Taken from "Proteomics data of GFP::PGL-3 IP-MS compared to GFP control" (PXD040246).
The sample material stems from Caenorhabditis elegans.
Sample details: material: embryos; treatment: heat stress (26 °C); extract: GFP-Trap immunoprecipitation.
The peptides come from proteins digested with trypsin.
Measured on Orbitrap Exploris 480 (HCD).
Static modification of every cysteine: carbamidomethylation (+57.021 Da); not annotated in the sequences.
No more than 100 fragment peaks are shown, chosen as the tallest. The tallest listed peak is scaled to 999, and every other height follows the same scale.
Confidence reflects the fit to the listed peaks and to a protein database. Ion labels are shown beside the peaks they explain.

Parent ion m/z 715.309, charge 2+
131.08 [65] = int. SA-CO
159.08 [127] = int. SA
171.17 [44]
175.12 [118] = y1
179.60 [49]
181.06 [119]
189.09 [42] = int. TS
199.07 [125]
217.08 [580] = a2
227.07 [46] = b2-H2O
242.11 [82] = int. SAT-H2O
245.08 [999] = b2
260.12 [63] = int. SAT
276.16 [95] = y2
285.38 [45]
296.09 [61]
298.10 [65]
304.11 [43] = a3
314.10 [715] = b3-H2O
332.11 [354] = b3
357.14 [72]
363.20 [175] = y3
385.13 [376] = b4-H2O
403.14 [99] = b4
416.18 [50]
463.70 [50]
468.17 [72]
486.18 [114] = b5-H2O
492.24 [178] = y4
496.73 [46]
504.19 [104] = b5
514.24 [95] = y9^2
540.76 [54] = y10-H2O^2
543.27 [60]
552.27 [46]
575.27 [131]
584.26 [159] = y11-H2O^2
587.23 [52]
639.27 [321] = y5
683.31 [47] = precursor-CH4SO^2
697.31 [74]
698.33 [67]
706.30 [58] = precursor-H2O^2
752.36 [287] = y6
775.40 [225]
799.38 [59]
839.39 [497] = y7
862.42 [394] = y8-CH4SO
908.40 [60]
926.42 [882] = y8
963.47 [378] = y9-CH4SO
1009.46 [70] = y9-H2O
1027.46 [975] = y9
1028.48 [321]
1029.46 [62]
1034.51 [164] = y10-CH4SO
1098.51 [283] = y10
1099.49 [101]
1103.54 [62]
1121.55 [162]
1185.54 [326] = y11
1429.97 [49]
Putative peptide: DESATSSLM(+15.99)ESTR (0.99)
Molecular formula: C54H92N16O27S
Share of listed intensity explained: 80%
Cleavages seen: 11 of 12
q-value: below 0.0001
Protein match: HTH OST-type domain-containing protein (lotr-1, A5Z2T6)
Protein positions: 751-763
Species: Caenorhabditis elegans
Residues whose order the peaks leave open: D1-E2